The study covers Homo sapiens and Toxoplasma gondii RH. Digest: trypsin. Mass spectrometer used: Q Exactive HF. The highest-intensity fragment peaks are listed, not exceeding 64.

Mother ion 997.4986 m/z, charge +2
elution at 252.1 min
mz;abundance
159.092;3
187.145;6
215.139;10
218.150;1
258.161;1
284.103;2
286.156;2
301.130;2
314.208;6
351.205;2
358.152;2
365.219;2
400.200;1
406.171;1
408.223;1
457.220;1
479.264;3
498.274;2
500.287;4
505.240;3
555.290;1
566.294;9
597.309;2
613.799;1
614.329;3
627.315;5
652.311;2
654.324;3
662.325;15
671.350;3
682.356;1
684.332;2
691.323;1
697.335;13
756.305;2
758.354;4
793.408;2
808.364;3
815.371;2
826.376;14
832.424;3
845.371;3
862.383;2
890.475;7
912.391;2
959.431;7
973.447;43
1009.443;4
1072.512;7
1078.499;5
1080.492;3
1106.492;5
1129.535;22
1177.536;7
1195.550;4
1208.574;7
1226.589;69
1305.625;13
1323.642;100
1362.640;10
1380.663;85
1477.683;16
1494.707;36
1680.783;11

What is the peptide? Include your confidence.
TLVWNGPPGVFEMSNFAK [0.99]

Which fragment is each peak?
y(2) 218.150, y(3) 365.219, y(4) 479.264, y(5) 566.294, y(6) 697.335, y(7) 826.376, y(8) 973.447, y(9) 1072.512, y(10) 1129.535, y(11) 1226.589, y(11)²⁺ 613.799, y(12) 1323.642, y(12)²⁺ 662.325, y(13) 1380.663, y(14) 1494.707, y(15) 1680.783, b(2) 215.139, b(3) 314.208, b(4) 500.287, b(5) 614.329, b(6) 671.350, y(7)-H2O 808.364, y(11)-H2O 1208.574, y(12)-H2O 1305.625, y(14)-NH3 1477.683, b(5)-NH3 597.309, b(6)-NH3 654.324, a(2) 187.145, VW-CO internal 258.161, VW internal 286.156, WN internal 301.130, PPGV internal 351.205, WNG internal 358.152, VWN internal 400.200, VWNG internal 457.220, PPGVF internal 498.274, PPGVFE internal 627.315, immonium W 159.092

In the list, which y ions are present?
y2, y3, y4, y5, y6, y7, y8, y9, y10, y11, y12, y13, y14 and y15.

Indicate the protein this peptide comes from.
Phosphoglycerate kinase (BN1205_009660, B9QI15, Toxoplasma gondii), residues 334 to 351.

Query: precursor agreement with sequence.
+2.9 ppm, based on a calculated m/z of 997.4957.